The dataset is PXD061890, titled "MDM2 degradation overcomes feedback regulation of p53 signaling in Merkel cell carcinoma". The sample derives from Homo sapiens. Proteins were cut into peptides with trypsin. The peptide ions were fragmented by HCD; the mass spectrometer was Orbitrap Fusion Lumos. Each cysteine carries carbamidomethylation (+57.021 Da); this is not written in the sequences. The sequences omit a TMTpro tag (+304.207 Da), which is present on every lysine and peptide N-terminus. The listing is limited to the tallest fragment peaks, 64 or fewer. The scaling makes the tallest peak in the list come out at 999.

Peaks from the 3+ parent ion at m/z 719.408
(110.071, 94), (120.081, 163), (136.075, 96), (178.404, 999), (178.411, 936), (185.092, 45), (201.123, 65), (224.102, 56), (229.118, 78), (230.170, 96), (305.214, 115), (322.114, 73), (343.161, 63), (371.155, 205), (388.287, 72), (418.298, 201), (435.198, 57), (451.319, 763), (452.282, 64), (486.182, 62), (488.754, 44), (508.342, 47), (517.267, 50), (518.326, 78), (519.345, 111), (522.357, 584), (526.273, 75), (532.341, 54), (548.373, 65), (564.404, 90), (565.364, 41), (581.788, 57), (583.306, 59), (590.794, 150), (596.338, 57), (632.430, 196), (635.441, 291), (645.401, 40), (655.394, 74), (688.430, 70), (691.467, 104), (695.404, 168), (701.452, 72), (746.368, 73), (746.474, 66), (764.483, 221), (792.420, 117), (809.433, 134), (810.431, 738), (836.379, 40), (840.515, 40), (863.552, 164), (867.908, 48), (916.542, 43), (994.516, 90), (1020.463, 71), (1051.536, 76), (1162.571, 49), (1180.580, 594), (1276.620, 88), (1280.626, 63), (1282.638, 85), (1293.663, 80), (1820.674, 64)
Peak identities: none
Best match: no peptide assigned